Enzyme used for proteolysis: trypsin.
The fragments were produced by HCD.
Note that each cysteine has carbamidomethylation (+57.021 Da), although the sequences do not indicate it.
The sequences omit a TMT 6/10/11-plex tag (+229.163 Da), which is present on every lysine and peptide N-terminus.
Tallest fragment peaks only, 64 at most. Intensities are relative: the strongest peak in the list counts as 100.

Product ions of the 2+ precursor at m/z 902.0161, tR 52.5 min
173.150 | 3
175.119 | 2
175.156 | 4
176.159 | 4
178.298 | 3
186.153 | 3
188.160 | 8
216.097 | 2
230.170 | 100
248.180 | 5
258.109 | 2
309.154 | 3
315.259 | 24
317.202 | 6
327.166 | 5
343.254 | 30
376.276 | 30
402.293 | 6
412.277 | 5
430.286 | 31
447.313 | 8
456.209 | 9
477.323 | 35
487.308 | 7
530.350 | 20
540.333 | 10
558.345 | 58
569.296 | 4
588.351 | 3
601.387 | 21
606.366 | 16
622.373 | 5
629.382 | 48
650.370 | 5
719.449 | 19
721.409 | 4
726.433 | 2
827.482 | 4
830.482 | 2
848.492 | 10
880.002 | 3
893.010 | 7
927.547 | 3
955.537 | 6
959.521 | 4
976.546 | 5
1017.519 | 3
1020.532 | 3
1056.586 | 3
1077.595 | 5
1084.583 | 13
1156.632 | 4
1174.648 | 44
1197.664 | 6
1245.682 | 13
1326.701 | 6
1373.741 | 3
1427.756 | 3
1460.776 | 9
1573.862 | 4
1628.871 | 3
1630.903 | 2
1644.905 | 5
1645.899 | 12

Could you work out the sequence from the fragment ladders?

The precursor m/z of 902.0161 at charge 2+ translates to a neutral mass of 1802.018 Da.

y series from the C-terminal end, starting value H2O + H+ (19.018):
y1 376.276: +357.258 = K(+229.16)
y2 477.323: +101.047 = T
y3 606.366: +129.043 = E
y4 719.449: +113.083 = L/I
y5 848.492: +129.043 = E
y6 976.546: +128.054 = Q
y7 1077.595: +101.049 = T
y8 1174.648: +97.053 = P
y9 1245.682: +71.034 = A
y10 1373.741: +128.059 = Q
y11 1460.776: +87.035 = S
From the last y ion to the intact peptide (MH+): 342.25 = L/I with the terminal +229.16

b series from the N-terminal end, starting value H+ (1.007):
b1 343.254: +342.247 = L/I with the terminal +229.16
b2 430.286: +87.032 = S
b3 558.345: +128.059 = Q
b4 629.382: +71.037 = A
b5 726.433: +97.051 = P
b6 827.482: +101.049 = T
b7 955.537: +128.055 = Q
b8 1084.583: +129.046 = E
b9 1197.664: +113.081 = L/I
b10 1326.701: +129.037 = E
b11 1427.756: +101.055 = T
What remains between the final b ion and the whole peptide (MH+, less water)? 357.26 = K(+229.16)

This spectrum was matched to LSQAPTQELETK, which has a computed mass of 1802.019 Da. Note that the steps do not separate L from I.

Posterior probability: 99%
Fragment annotation:
- internal SQ, 216.10
- tag ion, 230.17
- internal QE, 258.11
- internal PTQ-H2O, 309.15
- a1, 315.26
- internal PTQ, 327.17
- b1, 343.25
- y1, 376.28
- a2, 402.29
- b2-H2O, 412.28
- b2, 430.29
- internal PTQE, 456.21
- y2, 477.32
- a3, 530.35
- b3-H2O, 540.33
- b3, 558.35
- internal PTQEL, 569.30
- y3-H2O, 588.35
- a4, 601.39
- y3, 606.37
- b4, 629.38
- y4, 719.45
- b5, 726.43
- b6, 827.48
- y5-H2O, 830.48
- y5, 848.49
- precursor-H2O²⁺, 893.01
- a7, 927.55
- b7, 955.54
- y6-NH3, 959.52
- y6, 976.55
- a8, 1056.59
- y7, 1077.60
- b8, 1084.58
- y8-H2O, 1156.63
- y8, 1174.65
- b9, 1197.66
- y9, 1245.68
- b10, 1326.70
- y10, 1373.74
- b11, 1427.76
- y11, 1460.78